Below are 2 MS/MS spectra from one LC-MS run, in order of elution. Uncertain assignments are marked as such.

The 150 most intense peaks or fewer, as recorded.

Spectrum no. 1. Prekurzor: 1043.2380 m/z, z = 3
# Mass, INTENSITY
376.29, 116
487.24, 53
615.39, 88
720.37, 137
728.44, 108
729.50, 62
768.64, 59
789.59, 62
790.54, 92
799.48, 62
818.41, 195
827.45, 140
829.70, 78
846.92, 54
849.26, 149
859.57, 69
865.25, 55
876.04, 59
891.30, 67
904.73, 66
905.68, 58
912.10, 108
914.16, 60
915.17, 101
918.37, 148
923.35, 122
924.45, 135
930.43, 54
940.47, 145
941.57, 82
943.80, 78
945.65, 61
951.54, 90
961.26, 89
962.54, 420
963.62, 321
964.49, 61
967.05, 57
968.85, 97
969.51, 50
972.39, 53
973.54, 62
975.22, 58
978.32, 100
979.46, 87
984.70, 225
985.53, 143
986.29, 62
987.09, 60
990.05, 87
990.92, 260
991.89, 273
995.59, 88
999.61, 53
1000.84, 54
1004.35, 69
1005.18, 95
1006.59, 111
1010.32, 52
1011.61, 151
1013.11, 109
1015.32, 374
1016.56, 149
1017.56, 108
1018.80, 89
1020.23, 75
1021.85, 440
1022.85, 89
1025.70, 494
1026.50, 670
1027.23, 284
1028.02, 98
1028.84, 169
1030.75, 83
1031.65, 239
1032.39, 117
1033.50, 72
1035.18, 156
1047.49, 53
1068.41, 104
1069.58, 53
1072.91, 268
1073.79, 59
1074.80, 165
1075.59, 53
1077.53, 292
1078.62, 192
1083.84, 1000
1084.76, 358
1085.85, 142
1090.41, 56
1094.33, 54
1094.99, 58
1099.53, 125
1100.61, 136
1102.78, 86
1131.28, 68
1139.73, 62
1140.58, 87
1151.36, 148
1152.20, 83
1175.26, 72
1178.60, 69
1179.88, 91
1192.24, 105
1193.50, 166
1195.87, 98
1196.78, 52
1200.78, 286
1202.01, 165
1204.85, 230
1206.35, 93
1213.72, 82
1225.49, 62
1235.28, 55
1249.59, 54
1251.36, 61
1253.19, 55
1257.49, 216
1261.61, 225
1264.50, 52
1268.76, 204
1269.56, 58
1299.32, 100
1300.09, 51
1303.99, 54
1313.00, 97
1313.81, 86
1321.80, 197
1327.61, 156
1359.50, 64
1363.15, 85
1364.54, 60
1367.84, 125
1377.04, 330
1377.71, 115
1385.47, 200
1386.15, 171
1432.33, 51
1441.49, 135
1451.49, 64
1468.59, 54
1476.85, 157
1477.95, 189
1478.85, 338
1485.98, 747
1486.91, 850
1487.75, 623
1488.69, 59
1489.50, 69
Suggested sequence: (tmt)-EQQIVIQSSGGLSK(tmt)DDIENMVK(tmt) and a sodium ion in place of a proton (+21.982 Da), position not fixed by the fragments (prob. 0.90)
Ions assigned:
- y1, 376.29
- y4, 720.37
- y6, 962.54
- y7, 1077.53
- y12^2, 915.17
- y15^2, 1030.75
- y17^2, 1151.36
- y18^2, 1200.78
- y19^2, 1257.49
- y21^2, 1385.47
- b2, 487.24
- b3, 615.39
- b4, 728.44
- b5, 827.45
- b6, 940.47
- b15^2, 1026.50
- b16^2, 1083.84
- b18^2, 1204.85
- b19^2, 1261.61
- b21^2, 1377.04
- b4 13C, 729.50
- b6 13C, 941.57
- y6 13C, 963.62
- y7 13C, 1078.62

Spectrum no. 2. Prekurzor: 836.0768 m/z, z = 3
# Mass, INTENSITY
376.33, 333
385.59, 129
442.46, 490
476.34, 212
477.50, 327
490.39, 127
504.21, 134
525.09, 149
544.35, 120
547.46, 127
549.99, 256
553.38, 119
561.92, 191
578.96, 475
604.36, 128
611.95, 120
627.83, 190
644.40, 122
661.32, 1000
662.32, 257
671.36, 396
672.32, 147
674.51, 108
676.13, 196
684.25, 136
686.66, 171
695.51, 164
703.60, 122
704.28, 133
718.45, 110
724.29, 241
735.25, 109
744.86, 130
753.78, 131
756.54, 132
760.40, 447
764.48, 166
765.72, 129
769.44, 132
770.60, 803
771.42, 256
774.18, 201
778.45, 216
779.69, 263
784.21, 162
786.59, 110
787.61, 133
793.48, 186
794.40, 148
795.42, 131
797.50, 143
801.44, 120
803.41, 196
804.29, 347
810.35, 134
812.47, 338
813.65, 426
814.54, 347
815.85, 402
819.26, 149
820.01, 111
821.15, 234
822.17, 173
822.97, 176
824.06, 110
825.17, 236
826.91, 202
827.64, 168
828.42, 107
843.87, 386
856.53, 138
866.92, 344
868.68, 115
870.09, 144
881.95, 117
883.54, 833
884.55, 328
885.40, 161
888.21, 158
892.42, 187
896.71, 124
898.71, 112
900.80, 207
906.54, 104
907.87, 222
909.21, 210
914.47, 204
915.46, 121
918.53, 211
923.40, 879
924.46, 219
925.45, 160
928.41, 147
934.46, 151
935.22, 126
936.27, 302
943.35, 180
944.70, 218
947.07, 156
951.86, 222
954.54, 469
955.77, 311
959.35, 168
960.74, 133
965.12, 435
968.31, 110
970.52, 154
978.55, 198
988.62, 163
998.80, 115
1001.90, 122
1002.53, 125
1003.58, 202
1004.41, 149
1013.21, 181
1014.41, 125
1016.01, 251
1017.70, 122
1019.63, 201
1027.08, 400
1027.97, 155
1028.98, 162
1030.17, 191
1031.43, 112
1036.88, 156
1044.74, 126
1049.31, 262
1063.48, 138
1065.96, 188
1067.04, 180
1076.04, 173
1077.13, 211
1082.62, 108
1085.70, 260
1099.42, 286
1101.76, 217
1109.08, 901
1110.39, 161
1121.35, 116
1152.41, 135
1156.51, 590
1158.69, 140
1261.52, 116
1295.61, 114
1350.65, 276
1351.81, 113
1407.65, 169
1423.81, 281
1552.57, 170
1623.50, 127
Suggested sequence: (tmt)-DVGGIVLAN(-nh3)AC(nem)GPC(nem)IGQWDR (prob. 0.75) / none of these (prob. 0.25)
Ions assigned:
- y4, 604.36
- y5, 661.32
- y7, 1002.53
- y8, 1099.42
- y9, 1156.51
- y9^2, 578.96
- y12, 1552.57
- y13^2, 812.47
- y15^2, 918.53
- y17^2, 1003.58
- b5, 671.36
- b6, 770.60
- b7, 883.54
- b7^2, 442.46
- b8, 954.54
- b10^2, 561.92
- b11, 1350.65
- b12, 1407.65
- b14^2, 866.92
- b15^2, 923.40
- b17^2, 1016.01
- b18^2, 1109.08
- y5 13C, 662.32
- b5 13C, 672.32
- b6 13C, 771.42
- b7 13C, 884.55
- b11 13C, 1351.81

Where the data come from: Source species: Mus musculus. The study developed a mass spectrometric method to detect selenium incorporated into proteins in place of sulfur, focusing on thermogenic adipose tissue in mice. It examined facultative selenocysteine incorporation at cysteine sites such as UCP1 C253 and the effect of dietary selenium supplementation. The protease here was trypsin. Mass spectrometer: LTQ Orbitrap Velos. Fragmentation method: CID. Low-resolution MS/MS; allow 0.5 m/z on fragment masses.